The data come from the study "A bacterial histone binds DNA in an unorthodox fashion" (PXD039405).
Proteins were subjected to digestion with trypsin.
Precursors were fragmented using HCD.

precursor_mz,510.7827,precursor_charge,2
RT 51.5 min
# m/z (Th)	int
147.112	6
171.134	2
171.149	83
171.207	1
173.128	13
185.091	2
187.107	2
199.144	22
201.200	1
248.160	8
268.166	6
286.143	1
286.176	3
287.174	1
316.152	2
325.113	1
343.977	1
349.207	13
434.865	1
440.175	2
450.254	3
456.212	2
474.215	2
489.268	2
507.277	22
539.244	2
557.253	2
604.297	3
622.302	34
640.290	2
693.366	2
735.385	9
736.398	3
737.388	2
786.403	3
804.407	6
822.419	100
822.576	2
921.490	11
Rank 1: VVSIDGTTTK
Assignment confidence: near certain, 99%
Other candidates: nothing close
Calculated monoisotopic mass: 1019.5499 Da | Error: +0.9 ppm | Backbone bonds with an ion: 9 of 9 | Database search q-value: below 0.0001 | From protein: Carboxyl-terminal protease (ctpA, Q6MRC0) | Protein positions: 136-145
Matched peaks:
- y_1, 147.112
- a_2, 171.149
- int(VS), 187.107
- b_2, 199.144
- y_2, 248.160
- b_3-H2O, 268.166
- b_3, 286.176
- int(SID), 316.152
- y_3, 349.207
- y_4, 450.254
- y_5-H2O, 489.268
- y_5, 507.277
- y_6-H2O, 604.297
- y_6, 622.302
- y_7, 735.385
- y_8-H2O, 804.407
- y_8, 822.419
- y_9, 921.490